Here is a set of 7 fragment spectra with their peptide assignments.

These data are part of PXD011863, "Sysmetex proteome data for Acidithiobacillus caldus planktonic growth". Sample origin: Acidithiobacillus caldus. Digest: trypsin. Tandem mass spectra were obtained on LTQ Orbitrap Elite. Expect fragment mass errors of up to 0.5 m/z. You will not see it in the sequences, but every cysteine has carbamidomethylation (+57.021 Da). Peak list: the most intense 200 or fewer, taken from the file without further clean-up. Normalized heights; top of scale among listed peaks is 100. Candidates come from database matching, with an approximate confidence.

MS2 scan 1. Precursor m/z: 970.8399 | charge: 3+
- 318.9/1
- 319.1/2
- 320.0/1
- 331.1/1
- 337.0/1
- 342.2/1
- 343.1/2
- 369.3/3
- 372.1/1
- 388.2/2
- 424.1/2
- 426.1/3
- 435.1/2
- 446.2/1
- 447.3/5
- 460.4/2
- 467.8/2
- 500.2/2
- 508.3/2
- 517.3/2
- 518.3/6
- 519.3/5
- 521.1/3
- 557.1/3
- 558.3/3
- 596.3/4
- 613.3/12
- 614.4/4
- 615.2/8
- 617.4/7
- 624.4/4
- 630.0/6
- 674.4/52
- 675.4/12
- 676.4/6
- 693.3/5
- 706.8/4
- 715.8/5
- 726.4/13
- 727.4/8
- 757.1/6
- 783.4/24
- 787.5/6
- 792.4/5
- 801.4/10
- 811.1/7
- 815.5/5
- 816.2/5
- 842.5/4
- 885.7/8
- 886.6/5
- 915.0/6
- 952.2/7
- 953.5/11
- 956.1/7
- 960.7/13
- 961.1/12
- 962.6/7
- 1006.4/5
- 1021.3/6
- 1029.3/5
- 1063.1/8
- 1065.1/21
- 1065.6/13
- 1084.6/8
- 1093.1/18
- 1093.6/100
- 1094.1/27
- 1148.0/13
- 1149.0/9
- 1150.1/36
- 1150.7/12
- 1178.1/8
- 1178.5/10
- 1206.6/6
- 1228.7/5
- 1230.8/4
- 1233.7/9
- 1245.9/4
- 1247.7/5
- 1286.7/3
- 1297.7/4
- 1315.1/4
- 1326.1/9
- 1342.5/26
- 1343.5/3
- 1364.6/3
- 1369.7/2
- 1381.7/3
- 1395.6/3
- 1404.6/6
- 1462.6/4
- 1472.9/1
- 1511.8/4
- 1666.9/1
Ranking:
- GIEAEILGPAQMEELGMQLLLGVAQGSR 90%
Chemical formula: C125H212N34O41S2; Monoisotopic mass: 2909.4991 Da; Intensity explained: 29%; Bond coverage: 9 of 27; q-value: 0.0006; Protein: Probable cytosol aminopeptidase (pepA, A0A1E7YQ04); Neutral mass: 2909.498 Da; Order not fixed by the main ion series: G1-I6, P9-L20, G26-R28
Peak labels: 319.1 -> y3, 447.3 -> y4, 518.3 -> y5, 613.3 -> b6, 614.4 -> b6 isotope, 617.4 -> y6, 674.4 -> y7, 675.4 -> y7 isotope, 726.4 -> b7, 727.4 -> b7 isotope, 783.4 -> b8, 787.5 -> y8, 1093.1 -> y21++, 1148.0 -> b22++, 1150.1 -> y22++

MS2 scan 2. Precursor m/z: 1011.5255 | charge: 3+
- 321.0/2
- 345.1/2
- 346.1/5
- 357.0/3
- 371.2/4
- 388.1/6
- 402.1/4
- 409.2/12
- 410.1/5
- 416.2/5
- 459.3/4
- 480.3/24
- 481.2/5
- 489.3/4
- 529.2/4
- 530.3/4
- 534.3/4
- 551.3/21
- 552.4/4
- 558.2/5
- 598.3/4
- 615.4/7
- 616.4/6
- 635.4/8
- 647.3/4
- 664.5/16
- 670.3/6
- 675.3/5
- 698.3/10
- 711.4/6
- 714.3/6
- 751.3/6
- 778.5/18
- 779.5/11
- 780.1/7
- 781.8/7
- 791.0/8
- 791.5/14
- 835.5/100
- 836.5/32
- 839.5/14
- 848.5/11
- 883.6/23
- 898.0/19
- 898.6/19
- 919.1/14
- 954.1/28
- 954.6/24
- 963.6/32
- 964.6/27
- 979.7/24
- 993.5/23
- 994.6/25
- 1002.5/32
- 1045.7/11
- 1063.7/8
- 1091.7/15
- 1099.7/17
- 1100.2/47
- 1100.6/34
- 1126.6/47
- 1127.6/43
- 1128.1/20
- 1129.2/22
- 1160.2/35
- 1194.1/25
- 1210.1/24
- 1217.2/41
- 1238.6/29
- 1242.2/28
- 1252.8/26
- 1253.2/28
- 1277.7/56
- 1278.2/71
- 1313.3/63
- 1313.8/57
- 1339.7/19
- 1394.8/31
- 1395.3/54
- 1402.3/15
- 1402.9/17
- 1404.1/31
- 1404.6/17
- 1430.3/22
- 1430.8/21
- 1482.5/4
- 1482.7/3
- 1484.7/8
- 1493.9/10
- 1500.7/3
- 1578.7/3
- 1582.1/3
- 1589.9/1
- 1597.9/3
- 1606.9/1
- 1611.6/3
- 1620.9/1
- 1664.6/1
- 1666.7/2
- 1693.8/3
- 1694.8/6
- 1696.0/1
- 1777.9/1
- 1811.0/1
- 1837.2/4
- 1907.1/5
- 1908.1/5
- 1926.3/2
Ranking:
- MVDIAANPIVDGDRIIAAAYQGNLAAYAR 99%
Chemical formula: C133H214N38O41S; Monoisotopic mass: 3031.5549 Da; Intensity explained: 29%; Bond coverage: 13 of 28; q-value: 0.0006; Neutral mass: 3031.555 Da; Order not fixed by the main ion series: M1-D3, A5-G12, D13-I15, Y27-R29
Peak labels: 346.1 -> b3, 409.2 -> y3, 459.3 -> b4, 480.3 -> y4, 481.2 -> y4 isotope, 534.3 -> y5-NH3, 551.3 -> y5, 552.4 -> y5 isotope, 647.3 -> y6-NH3, 664.5 -> y6, 698.3 -> b7-NH3, 778.5 -> y7, 779.5 -> y7 isotope, 791.0 -> b15++, 835.5 -> y8, 836.5 -> y8 isotope, 954.1 -> b19++, 963.6 -> y9, 1045.7 -> y20-H2O++, 1099.7 -> b21++, 1126.6 -> y10, 1127.6 -> y10 isotope, 1128.1 -> b22++, 1339.7 -> y13, 1693.8 -> b16, 1837.2 -> y17, 1907.1 -> b19, 1908.1 -> b19 isotope

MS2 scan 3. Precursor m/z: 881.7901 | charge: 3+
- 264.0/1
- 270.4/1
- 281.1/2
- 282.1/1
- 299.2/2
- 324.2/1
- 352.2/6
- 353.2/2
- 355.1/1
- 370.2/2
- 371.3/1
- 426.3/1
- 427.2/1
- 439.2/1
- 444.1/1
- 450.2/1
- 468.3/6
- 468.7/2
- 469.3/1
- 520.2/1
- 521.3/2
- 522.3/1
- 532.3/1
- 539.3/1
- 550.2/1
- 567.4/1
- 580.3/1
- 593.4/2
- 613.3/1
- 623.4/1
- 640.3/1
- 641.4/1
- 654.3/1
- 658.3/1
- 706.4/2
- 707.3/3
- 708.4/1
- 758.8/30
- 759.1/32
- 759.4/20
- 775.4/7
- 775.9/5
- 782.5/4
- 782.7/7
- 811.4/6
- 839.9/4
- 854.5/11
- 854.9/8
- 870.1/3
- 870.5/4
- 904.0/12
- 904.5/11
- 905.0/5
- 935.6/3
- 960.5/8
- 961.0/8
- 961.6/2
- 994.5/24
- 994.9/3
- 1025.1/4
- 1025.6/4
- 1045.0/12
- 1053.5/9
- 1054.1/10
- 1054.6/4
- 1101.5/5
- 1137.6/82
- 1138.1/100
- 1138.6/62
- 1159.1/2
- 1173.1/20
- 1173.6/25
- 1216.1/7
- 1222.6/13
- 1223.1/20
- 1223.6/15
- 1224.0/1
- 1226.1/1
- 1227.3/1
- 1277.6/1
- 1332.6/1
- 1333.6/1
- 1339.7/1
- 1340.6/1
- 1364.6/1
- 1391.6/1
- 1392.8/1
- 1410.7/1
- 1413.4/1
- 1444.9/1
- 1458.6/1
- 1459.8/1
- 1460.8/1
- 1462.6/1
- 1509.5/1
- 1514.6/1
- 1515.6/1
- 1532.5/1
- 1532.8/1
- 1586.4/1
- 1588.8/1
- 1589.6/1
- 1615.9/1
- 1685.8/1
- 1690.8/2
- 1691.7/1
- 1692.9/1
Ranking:
- QAVAPAGEIVSAPAFSPDGRELAYAR 90%
Chemical formula: C117H183N33O37; Monoisotopic mass: 2642.3453 Da; Intensity explained: 34%; Bond coverage: 10 of 25; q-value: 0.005; Neutral mass: 2642.348 Da; Order not fixed by the main ion series: Q1-A2, P5-A6, S11-A12, P13-D18, G19-R26
Peak labels: 352.2 -> b4-H2O, 468.3 -> y8++, 707.3 -> b8-NH3, 708.4 -> b8-NH3 isotope, 759.1 -> y22+++, 775.4 -> y14++, 782.7 -> y23+++, 854.5 -> y16++, 904.0 -> y17++, 935.6 -> y8, 960.5 -> y18++, 1025.1 -> y19++, 1053.5 -> y20++, 1137.6 -> y22++, 1173.1 -> y23++, 1223.1 -> y24++

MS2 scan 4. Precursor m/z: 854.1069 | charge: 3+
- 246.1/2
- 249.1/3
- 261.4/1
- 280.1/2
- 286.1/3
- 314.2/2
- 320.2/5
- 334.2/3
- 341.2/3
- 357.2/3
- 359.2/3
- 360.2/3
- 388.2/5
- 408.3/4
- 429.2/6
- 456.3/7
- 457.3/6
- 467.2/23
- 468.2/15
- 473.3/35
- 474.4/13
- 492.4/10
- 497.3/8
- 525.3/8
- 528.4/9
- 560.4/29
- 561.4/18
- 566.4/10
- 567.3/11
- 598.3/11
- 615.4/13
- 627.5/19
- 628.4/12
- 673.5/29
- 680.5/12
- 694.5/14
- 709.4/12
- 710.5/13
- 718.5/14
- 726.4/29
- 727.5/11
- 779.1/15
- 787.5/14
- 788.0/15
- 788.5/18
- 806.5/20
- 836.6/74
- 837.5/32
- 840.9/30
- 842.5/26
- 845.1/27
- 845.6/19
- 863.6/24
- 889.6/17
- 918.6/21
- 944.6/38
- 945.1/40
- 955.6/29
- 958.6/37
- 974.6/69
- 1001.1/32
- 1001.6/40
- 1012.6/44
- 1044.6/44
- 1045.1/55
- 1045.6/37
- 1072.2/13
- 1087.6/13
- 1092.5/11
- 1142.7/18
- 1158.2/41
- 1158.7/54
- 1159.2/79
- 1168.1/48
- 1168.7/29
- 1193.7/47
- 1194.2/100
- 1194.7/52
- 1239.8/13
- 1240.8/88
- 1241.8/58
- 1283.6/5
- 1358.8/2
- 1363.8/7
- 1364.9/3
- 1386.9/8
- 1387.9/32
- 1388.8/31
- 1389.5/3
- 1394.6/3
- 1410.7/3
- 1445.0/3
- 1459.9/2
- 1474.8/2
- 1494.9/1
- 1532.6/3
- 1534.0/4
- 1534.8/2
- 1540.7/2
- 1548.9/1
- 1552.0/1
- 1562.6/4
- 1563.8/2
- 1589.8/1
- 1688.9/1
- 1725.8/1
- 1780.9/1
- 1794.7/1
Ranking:
- NQDVAVVGGGNTAVEEALYLSNIAR 99%
Chemical formula: C109H178N32O39; Monoisotopic mass: 2559.2929 Da; Intensity explained: 28%; Bond coverage: 12 of 24; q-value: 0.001; Protein: Thioredoxin reductase (BAE27_05710, A0A1E7YNZ8); Neutral mass: 2559.299 Da; Order not fixed by the main ion series: N1-A5, G9-A17
Peak labels: 246.1 -> y2, 359.2 -> y3, 429.2 -> a4, 456.3 -> y4-NH3, 473.3 -> y4, 474.4 -> y4 isotope, 528.4 -> b5, 560.4 -> y5, 627.5 -> b6, 673.5 -> y6, 680.5 -> y12-H2O++, 709.4 -> b7-NH3, 726.4 -> b7, 727.5 -> b7 isotope, 806.5 -> b17++, 836.6 -> y7, 837.5 -> y7 isotope, 889.6 -> y17++, 944.6 -> b19++, 1001.1 -> b20++, 1044.6 -> b21++, 1092.5 -> b22-H2O++, 1158.2 -> b23++, 1193.7 -> b24++

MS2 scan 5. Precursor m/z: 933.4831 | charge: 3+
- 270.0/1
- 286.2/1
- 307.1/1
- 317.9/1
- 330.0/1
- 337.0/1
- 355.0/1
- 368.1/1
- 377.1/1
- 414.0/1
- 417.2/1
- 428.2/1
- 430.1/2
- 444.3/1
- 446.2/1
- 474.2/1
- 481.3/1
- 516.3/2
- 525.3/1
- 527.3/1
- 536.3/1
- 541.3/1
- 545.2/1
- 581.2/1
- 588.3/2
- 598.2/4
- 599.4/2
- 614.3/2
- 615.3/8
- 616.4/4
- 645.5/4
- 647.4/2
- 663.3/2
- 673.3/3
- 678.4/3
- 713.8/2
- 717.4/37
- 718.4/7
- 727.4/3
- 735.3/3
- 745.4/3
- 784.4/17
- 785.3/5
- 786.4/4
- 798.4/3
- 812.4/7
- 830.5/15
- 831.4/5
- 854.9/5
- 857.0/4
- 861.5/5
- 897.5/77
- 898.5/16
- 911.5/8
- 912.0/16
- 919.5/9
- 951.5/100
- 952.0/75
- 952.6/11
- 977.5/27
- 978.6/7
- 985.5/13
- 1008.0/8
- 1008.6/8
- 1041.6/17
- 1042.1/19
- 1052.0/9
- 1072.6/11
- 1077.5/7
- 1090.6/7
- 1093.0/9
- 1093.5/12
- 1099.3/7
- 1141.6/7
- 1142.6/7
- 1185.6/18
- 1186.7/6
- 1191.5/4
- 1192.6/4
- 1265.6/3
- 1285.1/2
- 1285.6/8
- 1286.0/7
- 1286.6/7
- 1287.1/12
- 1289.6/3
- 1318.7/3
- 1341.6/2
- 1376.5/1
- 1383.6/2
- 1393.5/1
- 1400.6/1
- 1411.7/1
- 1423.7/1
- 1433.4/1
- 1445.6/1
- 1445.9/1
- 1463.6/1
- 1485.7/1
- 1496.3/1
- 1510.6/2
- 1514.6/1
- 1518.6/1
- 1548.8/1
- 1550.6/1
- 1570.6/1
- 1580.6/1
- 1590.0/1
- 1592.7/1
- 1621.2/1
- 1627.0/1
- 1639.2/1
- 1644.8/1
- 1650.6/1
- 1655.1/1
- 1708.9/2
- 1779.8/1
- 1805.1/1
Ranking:
- AVVAEEGGAIPPDFGVAQIFLPQDTTR 90%
Chemical formula: C126H196N32O40; Monoisotopic mass: 2797.4287 Da; Intensity explained: 48%; Bond coverage: 7 of 26; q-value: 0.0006; Protein: Glutamate synthase large subunit (BAE27_14585, A0A1E7YJ78); Neutral mass: 2797.427 Da; Order not fixed by the main ion series: A1-A9, P11-V16, A17-Q18, P22-R27
Peak labels: 645.5 -> y11++, 717.4 -> y6, 718.4 -> y6 isotope, 784.4 -> b9, 785.3 -> b9 isotope, 812.4 -> y7-H2O, 830.5 -> y7, 831.4 -> y7 isotope, 897.5 -> b10, 898.5 -> b10 isotope, 911.5 -> b19++, 951.5 -> y17++, 977.5 -> y8, 978.6 -> y8 isotope, 1008.0 -> y18++, 1041.6 -> b21++, 1090.6 -> y9, 1289.6 -> y11

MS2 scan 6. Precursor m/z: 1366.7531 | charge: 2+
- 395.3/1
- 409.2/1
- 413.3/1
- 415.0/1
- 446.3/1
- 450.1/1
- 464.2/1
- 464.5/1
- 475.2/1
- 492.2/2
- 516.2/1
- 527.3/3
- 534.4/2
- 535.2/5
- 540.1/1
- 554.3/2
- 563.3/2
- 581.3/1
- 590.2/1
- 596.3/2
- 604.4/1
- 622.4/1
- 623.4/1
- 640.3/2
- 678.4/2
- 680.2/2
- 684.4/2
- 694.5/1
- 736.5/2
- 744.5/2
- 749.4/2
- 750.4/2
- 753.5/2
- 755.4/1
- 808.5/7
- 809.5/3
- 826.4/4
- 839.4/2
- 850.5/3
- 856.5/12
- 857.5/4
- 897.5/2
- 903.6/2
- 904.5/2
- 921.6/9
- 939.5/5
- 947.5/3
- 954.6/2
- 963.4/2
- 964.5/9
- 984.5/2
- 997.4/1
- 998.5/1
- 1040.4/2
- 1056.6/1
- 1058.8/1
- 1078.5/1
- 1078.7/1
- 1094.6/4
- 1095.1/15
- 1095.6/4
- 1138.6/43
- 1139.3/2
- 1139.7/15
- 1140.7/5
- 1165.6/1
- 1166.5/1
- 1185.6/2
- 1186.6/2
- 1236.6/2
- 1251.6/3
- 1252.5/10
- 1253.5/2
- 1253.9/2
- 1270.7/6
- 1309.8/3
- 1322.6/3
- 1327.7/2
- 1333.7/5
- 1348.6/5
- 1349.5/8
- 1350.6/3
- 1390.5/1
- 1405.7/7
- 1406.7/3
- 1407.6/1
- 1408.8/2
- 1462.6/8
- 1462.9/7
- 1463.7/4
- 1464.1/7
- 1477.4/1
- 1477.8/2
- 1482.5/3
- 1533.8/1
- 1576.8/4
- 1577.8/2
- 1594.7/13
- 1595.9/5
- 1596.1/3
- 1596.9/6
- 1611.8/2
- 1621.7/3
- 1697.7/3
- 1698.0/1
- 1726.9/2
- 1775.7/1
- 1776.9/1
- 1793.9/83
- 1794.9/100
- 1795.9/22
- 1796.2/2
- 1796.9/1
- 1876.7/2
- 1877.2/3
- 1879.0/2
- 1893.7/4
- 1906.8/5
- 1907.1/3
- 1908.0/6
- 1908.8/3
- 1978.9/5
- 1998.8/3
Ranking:
- SVSSALPIAIPSFGPGLPGQPSVADVIR 90%
Chemical formula: C124H202N32O37; Monoisotopic mass: 2731.4909 Da; Intensity explained: 58%; Bond coverage: 8 of 27; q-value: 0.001; Neutral mass: 2731.492 Da; Order not fixed by the main ion series: S1-L6, P7-A9, P11-F13, P15-G16, P18-Q20, P21-R28
Peak labels: 527.3 -> b6-H2O, 808.5 -> b9-H2O, 809.5 -> b9-H2O isotope, 826.4 -> b9, 856.5 -> y8, 857.5 -> y8 isotope, 897.5 -> y18++, 921.6 -> b10-H2O, 939.5 -> b10, 1095.1 -> y22++, 1138.6 -> y11, 1251.6 -> y12, 1252.5 -> b13-H2O, 1253.5 -> b13-H2O isotope, 1270.7 -> b13, 1309.8 -> b14-H2O, 1327.7 -> b14, 1405.7 -> y14, 1462.6 -> y15, 1576.8 -> b17-H2O, 1577.8 -> b17-H2O isotope, 1594.7 -> b17, 1595.9 -> b17 isotope, 1793.9 -> y18, 1794.9 -> y18 isotope, 1907.1 -> y19

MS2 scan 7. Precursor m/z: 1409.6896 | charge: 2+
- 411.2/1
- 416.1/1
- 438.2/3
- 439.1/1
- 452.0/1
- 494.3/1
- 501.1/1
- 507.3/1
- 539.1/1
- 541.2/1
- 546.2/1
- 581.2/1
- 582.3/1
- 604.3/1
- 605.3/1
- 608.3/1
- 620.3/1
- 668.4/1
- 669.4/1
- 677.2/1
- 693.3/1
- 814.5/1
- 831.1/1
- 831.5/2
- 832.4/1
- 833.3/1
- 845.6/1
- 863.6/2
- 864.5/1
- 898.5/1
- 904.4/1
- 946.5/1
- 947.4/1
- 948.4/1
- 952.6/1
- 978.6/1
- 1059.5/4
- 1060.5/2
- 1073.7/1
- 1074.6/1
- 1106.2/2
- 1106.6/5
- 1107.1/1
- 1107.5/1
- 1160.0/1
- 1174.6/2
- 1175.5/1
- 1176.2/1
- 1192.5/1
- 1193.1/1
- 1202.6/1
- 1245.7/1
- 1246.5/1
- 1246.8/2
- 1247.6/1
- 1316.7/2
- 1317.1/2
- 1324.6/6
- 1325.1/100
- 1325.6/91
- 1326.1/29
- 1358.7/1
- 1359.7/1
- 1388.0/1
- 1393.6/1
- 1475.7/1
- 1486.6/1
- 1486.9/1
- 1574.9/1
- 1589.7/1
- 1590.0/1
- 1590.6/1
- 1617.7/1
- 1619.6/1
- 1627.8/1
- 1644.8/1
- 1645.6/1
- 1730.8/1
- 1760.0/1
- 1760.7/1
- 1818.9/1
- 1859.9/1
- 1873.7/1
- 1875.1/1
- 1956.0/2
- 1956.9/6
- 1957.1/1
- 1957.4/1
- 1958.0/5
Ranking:
- VAPPAGDPSAPLQMQIADLDYSSYVGR 90%
Chemical formula: C124H192N32O41S; Monoisotopic mass: 2817.3643 Da; Intensity explained: 38%; Bond coverage: 5 of 26; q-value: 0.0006; Protein: Large ribosomal subunit assembly factor BipA (bipA, A0A1E7YPX7); Neutral mass: 2817.365 Da; Order not fixed by the main ion series: V1-A2, P3-D7, P8-A17, L19-D20, Y21-R27
Peak labels: 831.5 -> y7, 832.4 -> y7 isotope, 1059.5 -> y9, 1060.5 -> y9 isotope, 1106.2 -> y20++, 1174.6 -> y10, 1175.5 -> y10 isotope, 1325.1 -> y25++